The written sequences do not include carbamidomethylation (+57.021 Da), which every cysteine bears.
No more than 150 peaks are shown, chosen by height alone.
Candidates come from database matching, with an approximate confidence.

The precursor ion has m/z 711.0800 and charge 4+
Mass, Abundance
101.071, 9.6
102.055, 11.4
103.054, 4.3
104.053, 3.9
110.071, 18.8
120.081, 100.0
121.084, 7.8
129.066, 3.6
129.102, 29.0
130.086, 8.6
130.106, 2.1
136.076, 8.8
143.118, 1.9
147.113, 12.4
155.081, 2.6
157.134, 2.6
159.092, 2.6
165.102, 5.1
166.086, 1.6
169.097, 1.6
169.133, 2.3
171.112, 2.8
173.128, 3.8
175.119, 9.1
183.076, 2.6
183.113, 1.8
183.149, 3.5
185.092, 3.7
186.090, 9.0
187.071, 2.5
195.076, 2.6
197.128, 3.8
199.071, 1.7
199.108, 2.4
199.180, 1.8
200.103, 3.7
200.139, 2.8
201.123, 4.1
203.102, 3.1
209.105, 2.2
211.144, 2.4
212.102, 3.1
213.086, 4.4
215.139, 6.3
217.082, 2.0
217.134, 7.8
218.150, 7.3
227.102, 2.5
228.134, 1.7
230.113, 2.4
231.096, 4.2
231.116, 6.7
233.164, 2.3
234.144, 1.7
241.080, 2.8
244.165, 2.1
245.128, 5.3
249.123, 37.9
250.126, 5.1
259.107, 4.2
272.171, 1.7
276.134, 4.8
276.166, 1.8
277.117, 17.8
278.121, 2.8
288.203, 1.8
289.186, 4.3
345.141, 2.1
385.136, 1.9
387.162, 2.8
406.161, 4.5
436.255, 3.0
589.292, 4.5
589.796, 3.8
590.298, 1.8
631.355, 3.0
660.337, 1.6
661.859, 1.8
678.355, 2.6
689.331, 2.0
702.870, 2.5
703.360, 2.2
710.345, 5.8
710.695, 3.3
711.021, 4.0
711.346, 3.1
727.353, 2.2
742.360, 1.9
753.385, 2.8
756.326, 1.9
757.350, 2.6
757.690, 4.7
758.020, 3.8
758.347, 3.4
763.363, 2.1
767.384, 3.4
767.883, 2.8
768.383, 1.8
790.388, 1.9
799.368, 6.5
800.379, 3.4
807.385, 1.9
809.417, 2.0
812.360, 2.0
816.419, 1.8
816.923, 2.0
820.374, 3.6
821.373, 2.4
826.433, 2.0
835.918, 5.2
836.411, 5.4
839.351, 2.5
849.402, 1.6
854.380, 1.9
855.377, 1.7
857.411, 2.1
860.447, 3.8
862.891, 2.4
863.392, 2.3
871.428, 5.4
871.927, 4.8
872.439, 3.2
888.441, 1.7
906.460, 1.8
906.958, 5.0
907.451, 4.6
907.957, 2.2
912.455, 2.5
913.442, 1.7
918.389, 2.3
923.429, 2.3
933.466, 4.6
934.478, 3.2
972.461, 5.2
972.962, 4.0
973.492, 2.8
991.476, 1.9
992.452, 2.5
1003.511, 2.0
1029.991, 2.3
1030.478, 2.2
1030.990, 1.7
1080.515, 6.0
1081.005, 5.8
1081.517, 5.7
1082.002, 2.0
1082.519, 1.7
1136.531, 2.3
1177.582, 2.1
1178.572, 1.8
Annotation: 147.11 = y1 +K, 218.15 = y2 +A, 289.19 = y3 +A, 436.26 = y4 +F, 678.36 = y6 +NQ, 906.46 = y8 +EV, 702.87 = y12²⁺, 767.38 = y13²⁺ +E, 835.92 = y14²⁺ +H, 871.43 = y15²⁺ +A, 906.96 = y16²⁺ +A, 972.46 = y17²⁺ +M, 1029.99 = y18²⁺ +D, 1080.52 = y19²⁺ +T, 763.36 = y20³⁺ +Q, 277.12 = b2 +FE, 406.16 = b3 +E, 129.10 = y1-H2O, 130.09 = y1-NH3, 200.14 = y2-H2O, 201.12 = y2-NH3, 888.44 = y8-H2O, 259.11 = b2-H2O, 249.12 = a2, 199.07 = int TD-H2O, 209.11 = int AH, 212.10 = int QT-H2O, 217.08 = int TD, 230.11 = int QT, 276.13 = int FQ, 345.14 = int QTD, 101.07 = Imm-Q, 102.06 = Imm-E, 104.05 = Imm-M, 110.07 = Imm-H, 120.08 = Imm-F, 121.08 = Imm-F+i, 130.11 = y1-H2O+i, 250.13 = a2+i, 278.12 = b2+i, 767.88 = y13²⁺+i, 768.38 = y13²⁺+2i, 871.93 = y15²⁺+i, 972.96 = y17²⁺+i
Proposed peptide: FEEFQTDMAAHEERVNEVNQFAAK at M+1
Chance of being right: 0.90
Alternative assignments: -
Mods: none; Elemental formula: C123H182N34O42S; Theoretical neutral mass: 2839.2872 Da; Share of listed intensity explained: 53%; Bonds covered: 17 of 23; Protein match: Spectrin alpha chain, non-erythrocytic 1 (SPTAN1, Q13813); Protein positions: 191-214; Precursor neutral mass: 2840.291 Da (M+1 peak); Order not shown by the fragments: F1-E2, E13-N16, E17-V18, N19-Q20

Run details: The sample was prepared from Homo sapiens. Conditions of this sample: material: peripheral blood mononuclear cells; treatment: inflammatory stimulation; extract: nuclear proteins; method: Q Exactive LC-MS/MS. Proteolysis was carried out with trypsin. For these spectra the fragmentation method was HCD.